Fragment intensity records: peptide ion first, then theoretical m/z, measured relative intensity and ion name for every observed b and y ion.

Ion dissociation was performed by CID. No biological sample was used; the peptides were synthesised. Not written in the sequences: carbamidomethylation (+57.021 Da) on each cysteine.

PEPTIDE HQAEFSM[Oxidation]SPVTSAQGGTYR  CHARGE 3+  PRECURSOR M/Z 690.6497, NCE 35
[220.119,1] = y3 2+
[266.125,1] = b2
[277.140,1] = y5 2+
[307.140,1] = b5 2+
[337.162,1] = b3
[338.182,3] = y2
[341.169,3] = y6 2+
[350.656,1] = b6 2+
[376.688,2] = y7 2+
[420.204,2] = y8 2+
[424.174,2] = b7 2+
[439.230,5] = y3
[466.204,4] = b4
[467.690,3] = b8 2+
[470.728,7] = y9 2+
[496.251,10] = y4
[516.216,6] = b9 2+
[520.262,4] = y10 2+
[553.273,24] = y5
[565.750,9] = b10 2+
[568.788,16] = y11 2+
[612.304,8] = y12 2+
[613.273,6] = b5
[616.274,20] = b11 2+
[659.790,21] = b12 2+
[681.331,100] = y6
[700.305,2] = b6
[729.338,1] = y14 2+
[752.369,12] = y7
[759.338,17] = b14 2+
[787.849,15] = b15 2+
[816.360,5] = b16 2+
[839.401,11] = y8
[847.340,6] = b7
[866.883,9] = b17 2+
[902.912,1] = y17 2+
[934.372,10] = b8
[940.448,11] = y9
[948.415,4] = b18 2+
[1031.425,1] = b9
[1039.517,1] = y10
[1130.494,6] = b10
[1136.569,6] = y11
[1223.601,1] = y12
[1231.541,1] = b11
[1318.573,1] = b12
[1389.610,1] = b13

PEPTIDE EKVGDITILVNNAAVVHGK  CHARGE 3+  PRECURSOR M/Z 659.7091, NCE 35
[204.134,5] = y2
[258.145,4] = b2
[265.134,2] = b5 2+
[270.169,1] = y5 2+
[305.687,2] = y6 2+
[341.193,20] = y3
[341.206,20] = y7 2+
[357.213,8] = b3
[372.200,1] = b7 2+
[398.227,5] = y8 2+
[414.235,4] = b4
[440.262,30] = y4
[455.249,17] = y9 2+
[485.284,6] = b9 2+
[504.783,12] = y10 2+
[529.262,5] = b5
[534.819,3] = b10 2+
[539.330,27] = y5
[561.325,25] = y11 2+
[610.367,68] = y6
[642.346,22] = b6
[648.862,41] = b12 2+
[668.391,14] = y13 2+
[681.404,39] = y7
[684.380,8] = b13 2+
[719.899,3] = b14 2+
[724.933,31] = y14 2+
[743.393,5] = b7
[769.433,3] = b15 2+
[782.446,8] = y15 2+
[795.447,19] = y8
[810.957,69] = y16 2+
[818.967,3] = b16 2+
[856.477,11] = b8
[860.491,100] = y17 2+
[887.497,21] = b17 2+
[909.490,40] = y9
[916.007,5] = b18 2+
[924.539,4] = y18 2+
[969.562,7] = b9
[1008.559,13] = y10
[1068.630,5] = b10
[1121.643,4] = y11
[1182.673,2] = b11
[1234.727,1] = y12
[1296.716,1] = b12
[1335.774,1] = y13

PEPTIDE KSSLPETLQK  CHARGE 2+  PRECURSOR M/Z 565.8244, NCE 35
[216.134,14] = b2
[257.155,7] = b5 2+
[275.171,8] = y2
[303.166,2] = b3
[309.676,1] = y5 2+
[372.200,5] = b7 2+
[388.255,10] = y3
[414.745,6] = y7 2+
[416.250,26] = b4
[428.742,2] = b8 2+
[458.261,29] = y8 2+
[489.303,28] = y4
[513.303,8] = b5
[618.346,4] = y5
[642.346,13] = b6
[715.398,100] = y6
[743.393,8] = b7
[828.483,9] = y7
[856.477,9] = b8
[915.515,20] = y8
[984.536,9] = b9
[1002.547,29] = y9

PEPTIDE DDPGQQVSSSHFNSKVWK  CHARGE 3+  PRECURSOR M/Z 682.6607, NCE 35
[231.061,4] = b2
[324.197,1] = y5 2+
[328.114,1] = b3
[333.192,1] = y2
[381.219,1] = y6 2+
[385.135,1] = b4
[432.261,1] = y3
[454.753,1] = y7 2+
[513.194,5] = b5
[523.283,2] = y8 2+
[560.355,2] = y4
[566.799,1] = y9 2+
[569.742,1] = b11 2+
[610.315,4] = y10 2+
[641.253,5] = b6
[643.276,1] = b12 2+
[647.388,3] = y5
[653.831,12] = y11 2+
[700.297,1] = b13 2+
[703.365,17] = y12 2+
[740.321,5] = b7
[761.430,2] = y6
[767.394,33] = y13 2+
[807.861,1] = b15 2+
[827.353,2] = b8
[831.423,11] = y14 2+
[908.499,100] = y7
[914.385,1] = b9
[950.435,2] = b17 2+
[965.974,1] = y17 2+
[1001.417,1] = b10
[1045.558,1] = y8
[1132.590,1] = y9
[1138.476,1] = b11
[1219.622,1] = y10
[1285.544,1] = b12
[1306.654,1] = y11
[1661.839,1] = y14

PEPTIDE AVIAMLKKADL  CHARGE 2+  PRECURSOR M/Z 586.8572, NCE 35
[171.113,2] = b2
[247.129,2] = y2
[284.197,13] = b3
[318.166,1] = y3
[344.224,2] = y6 2+
[355.234,14] = b4
[364.230,1] = b7 2+
[409.744,10] = y7 2+
[428.278,3] = b8 2+
[445.262,27] = y8 2+
[446.261,15] = y4
[463.796,5] = b9 2+
[486.274,15] = b5
[501.804,100] = y9 2+
[521.310,77] = b10 2+
[551.339,8] = y10 2+
[574.356,19] = y5
[599.359,6] = b6
[687.440,32] = y6
[727.453,2] = b7
[818.480,32] = y7
[855.548,8] = b8
[889.518,36] = y8
[926.586,9] = b9
[1002.602,14] = y9
[1041.613,2] = b10

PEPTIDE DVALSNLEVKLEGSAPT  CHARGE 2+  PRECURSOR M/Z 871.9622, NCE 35
[286.140,2] = b3
[288.155,8] = y3
[375.187,1] = y4
[399.224,2] = b4
[432.209,6] = y5
[451.253,1] = y9 2+
[486.256,2] = b5
[535.298,1] = b10 2+
[561.251,6] = y6
[572.316,1] = y11 2+
[591.840,2] = b11 2+
[600.299,2] = b6
[629.338,1] = y12 2+
[656.361,5] = b12 2+
[674.336,6] = y7
[684.872,4] = b13 2+
[713.383,9] = b7
[728.388,5] = b14 2+
[729.396,3] = y14 2+
[763.907,17] = b15 2+
[764.914,3] = y15 2+
[802.430,27] = y8
[812.433,11] = b16 2+
[814.449,7] = y16 2+
[842.425,7] = b8
[901.499,10] = y9
[941.494,21] = b9
[1030.542,12] = y10
[1069.589,4] = b10
[1143.626,4] = y11
[1182.673,11] = b11
[1257.668,3] = y12
[1311.715,24] = b12
[1344.701,4] = y13
[1368.737,6] = b13
[1455.769,22] = b14
[1457.785,3] = y14
[1526.806,100] = b15
[1528.822,11] = y15

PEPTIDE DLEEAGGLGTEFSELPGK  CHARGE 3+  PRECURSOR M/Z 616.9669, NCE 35
[204.134,1] = y2
[229.118,29] = b2
[272.160,1] = y5 2+
[301.187,10] = y3
[315.676,1] = y6 2+
[358.161,15] = b3
[389.211,1] = y7 2+
[414.271,3] = y4
[487.203,13] = b4
[504.256,2] = y9 2+
[543.314,4] = y5
[558.241,21] = b5
[589.309,5] = y11 2+
[615.262,1] = b6
[617.819,1] = y12 2+
[630.346,7] = y6
[646.330,3] = y13 2+
[681.849,4] = y14 2+
[746.370,7] = y15 2+
[777.414,5] = y7
[785.368,4] = b8
[810.891,100] = y16 2+
[842.389,1] = b9
[867.433,5] = y17 2+
[906.457,1] = y8
[943.437,1] = b10
[1007.504,1] = y9
[1064.526,1] = y10
[1072.479,1] = b11
[1219.548,1] = b12
[1234.631,1] = y12
[1306.580,1] = b13
[1362.690,1] = y14
[1435.622,1] = b14

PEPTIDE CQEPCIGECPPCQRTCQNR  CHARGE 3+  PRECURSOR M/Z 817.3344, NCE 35
[289.096,4] = b2
[289.129,4] = y4 2+
[289.162,4] = y2
[418.139,12] = b3
[481.733,1] = y7 2+
[515.192,1] = b4
[577.251,1] = y4
[610.275,2] = y9 2+
[658.801,9] = y10 2+
[738.816,11] = y11 2+
[788.307,7] = b6
[803.338,3] = y12 2+
[831.848,26] = y13 2+
[834.400,1] = y6
[845.328,1] = b7
[886.852,1] = b14 2+
[888.390,5] = y14 2+
[962.458,1] = y7
[974.371,2] = b8
[1017.391,100] = b16 2+
[1134.401,2] = b9
[1138.442,1] = b18 2+
[1219.542,1] = y9
[1231.454,1] = b10
[1316.595,1] = y10
[1328.507,1] = b11
[1476.625,1] = y11

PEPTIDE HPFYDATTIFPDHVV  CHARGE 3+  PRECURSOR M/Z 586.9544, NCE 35
[217.155,1] = y2
[235.119,1] = b2
[235.124,1] = y4 2+
[273.129,1] = b4 2+
[283.650,7] = y5 2+
[354.214,1] = y3
[357.184,28] = y6 2+
[366.161,1] = b6 2+
[382.187,1] = b3
[413.727,7] = y7 2+
[416.685,3] = b7 2+
[464.250,7] = y8 2+
[467.209,7] = b8 2+
[469.241,5] = y4
[514.774,100] = y9 2+
[523.751,24] = b9 2+
[545.251,1] = b4
[566.293,86] = y5
[597.285,28] = b10 2+
[645.811,3] = b11 2+
[660.278,2] = b5
[689.338,3] = y12 2+
[703.325,2] = b12 2+
[713.362,93] = y6
[731.315,5] = b6
[762.872,3] = y13 2+
[771.854,6] = b13 2+
[811.398,2] = y14 2+
[821.388,21] = b14 2+
[826.446,9] = y7
[832.362,6] = b7
[927.493,6] = y8
[933.410,17] = b8
[1028.541,3] = y9
[1046.494,17] = b9
[1193.563,2] = b10

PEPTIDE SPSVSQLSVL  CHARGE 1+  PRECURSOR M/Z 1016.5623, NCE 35
[371.193,2] = b4
[431.286,1] = y4
[458.225,1] = b5
[559.345,3] = y5
[586.283,7] = b6
[646.377,5] = y6
[699.367,33] = b7
[745.445,2] = y7
[786.399,19] = b8
[832.477,6] = y8
[885.468,100] = b9
[929.530,1] = y9